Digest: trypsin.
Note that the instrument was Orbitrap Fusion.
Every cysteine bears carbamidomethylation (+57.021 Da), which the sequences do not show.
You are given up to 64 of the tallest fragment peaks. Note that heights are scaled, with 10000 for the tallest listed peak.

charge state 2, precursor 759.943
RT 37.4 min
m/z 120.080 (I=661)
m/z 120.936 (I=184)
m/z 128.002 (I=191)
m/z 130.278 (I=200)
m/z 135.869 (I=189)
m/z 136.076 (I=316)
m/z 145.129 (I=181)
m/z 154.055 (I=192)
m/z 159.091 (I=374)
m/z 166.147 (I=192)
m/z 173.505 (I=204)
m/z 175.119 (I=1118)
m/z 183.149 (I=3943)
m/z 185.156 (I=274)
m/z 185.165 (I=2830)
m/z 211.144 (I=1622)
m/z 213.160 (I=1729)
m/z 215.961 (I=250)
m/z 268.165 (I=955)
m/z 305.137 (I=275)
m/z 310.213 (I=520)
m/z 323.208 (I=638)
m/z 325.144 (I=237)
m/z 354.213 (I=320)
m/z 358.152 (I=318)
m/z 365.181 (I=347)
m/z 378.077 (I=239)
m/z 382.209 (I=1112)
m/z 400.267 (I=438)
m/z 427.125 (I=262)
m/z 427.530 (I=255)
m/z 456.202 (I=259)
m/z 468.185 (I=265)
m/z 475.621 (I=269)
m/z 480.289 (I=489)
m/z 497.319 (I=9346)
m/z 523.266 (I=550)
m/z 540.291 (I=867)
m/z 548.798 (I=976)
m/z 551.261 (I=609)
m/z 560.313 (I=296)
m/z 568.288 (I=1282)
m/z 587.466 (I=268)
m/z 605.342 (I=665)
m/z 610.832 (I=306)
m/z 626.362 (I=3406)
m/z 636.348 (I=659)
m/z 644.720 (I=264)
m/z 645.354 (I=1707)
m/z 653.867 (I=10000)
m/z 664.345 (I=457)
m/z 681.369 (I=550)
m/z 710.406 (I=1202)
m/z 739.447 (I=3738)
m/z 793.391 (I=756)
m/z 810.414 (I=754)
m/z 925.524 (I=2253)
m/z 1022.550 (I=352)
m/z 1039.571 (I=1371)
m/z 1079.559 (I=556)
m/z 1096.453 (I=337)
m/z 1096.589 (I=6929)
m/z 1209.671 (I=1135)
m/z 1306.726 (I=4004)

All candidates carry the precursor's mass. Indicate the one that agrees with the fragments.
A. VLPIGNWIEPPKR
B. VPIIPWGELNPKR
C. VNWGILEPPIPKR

The answer is A. Tally of matched b and y ions: 16 for A, 8 for B and 3 for C.

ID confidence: near certain
Peak annotations: 159.091 -> imm(W), 175.119 -> y1, 183.149 -> internal LP-CO, 185.165 -> a2, 211.144 -> internal LP, 213.160 -> b2, 268.165 -> internal PIG, 310.213 -> b3, 323.208 -> internal PPK, 358.152 -> internal GNW, 382.209 -> internal PIGN, 400.267 -> y3, 480.289 -> y4-NH3, 497.319 -> y4, 548.798 -> y9^2, 568.288 -> internal PIGNW, 605.342 -> y10^2, 626.362 -> y5, 645.354 -> y11-NH3^2, 653.867 -> y11^2, 681.369 -> internal PIGNWI, 710.406 -> y12^2, 739.447 -> y6, 925.524 -> y7, 1039.571 -> y8, 1079.559 -> y9-NH3, 1096.589 -> y9, 1209.671 -> y10, 1306.726 -> y11